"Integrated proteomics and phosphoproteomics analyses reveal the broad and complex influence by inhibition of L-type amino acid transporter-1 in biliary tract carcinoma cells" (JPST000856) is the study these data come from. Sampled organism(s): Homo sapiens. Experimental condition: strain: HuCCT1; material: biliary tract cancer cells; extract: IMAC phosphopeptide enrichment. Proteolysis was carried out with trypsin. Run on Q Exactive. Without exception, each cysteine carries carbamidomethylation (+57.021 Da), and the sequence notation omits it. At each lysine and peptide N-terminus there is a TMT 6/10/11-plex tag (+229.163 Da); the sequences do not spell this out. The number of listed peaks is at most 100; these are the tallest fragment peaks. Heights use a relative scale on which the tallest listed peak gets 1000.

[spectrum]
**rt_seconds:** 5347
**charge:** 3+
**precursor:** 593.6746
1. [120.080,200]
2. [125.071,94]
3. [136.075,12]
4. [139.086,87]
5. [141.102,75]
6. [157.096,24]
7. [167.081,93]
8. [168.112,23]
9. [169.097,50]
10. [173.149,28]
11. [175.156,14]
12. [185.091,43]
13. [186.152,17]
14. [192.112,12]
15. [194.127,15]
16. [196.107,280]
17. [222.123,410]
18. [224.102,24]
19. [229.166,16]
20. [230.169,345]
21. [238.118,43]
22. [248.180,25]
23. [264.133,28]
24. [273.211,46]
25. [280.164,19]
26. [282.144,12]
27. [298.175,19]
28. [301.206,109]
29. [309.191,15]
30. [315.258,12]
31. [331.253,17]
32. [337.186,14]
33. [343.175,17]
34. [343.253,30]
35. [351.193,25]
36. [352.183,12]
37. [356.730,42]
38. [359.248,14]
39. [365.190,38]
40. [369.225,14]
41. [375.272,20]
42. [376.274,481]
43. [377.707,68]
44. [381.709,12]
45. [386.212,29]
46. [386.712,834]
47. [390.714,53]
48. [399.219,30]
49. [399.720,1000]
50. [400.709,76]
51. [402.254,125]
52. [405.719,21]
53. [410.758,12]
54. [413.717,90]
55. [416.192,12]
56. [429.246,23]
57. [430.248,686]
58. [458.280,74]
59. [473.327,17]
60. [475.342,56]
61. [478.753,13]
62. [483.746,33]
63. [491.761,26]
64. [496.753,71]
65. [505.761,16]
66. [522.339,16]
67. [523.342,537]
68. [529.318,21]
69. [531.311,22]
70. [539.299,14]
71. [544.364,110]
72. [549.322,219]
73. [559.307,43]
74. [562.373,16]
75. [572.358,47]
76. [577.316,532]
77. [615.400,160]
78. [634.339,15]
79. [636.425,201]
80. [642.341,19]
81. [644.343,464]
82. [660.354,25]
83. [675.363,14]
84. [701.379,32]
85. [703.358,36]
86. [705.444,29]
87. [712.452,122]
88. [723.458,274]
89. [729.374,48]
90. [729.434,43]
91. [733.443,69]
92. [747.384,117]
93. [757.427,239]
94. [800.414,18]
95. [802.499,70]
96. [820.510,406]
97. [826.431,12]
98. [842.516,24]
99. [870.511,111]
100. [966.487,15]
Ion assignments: whole tag 230.169 | a1+ 315.258 | b1+ 343.253 | y5-H3PO4++ 356.730 | y1-NH3+ 359.248 | y1+ 376.274 | y5++ 405.719 | b2+ 458.280 | y2+ 475.342 | b3+ 529.318 | y3-H3PO4+ 544.364 | y4-H3PO4+ 615.400 | y3+ 642.341 | b4+ 644.343 | y5-H3PO4+ 712.452 | a5+ 729.434 | b5+ 757.427 | a6+ 842.516 | b6+ 870.511
Assignment: LDADLLVPAS[Phospho]VK, 0.99
Modified residues: phosphorylation on S10; Calculated monoisotopic mass: 1777.9996 Da; Error: +1.3 ppm; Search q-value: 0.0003; Organism: Homo sapiens; Measured neutral mass: 1778.002 Da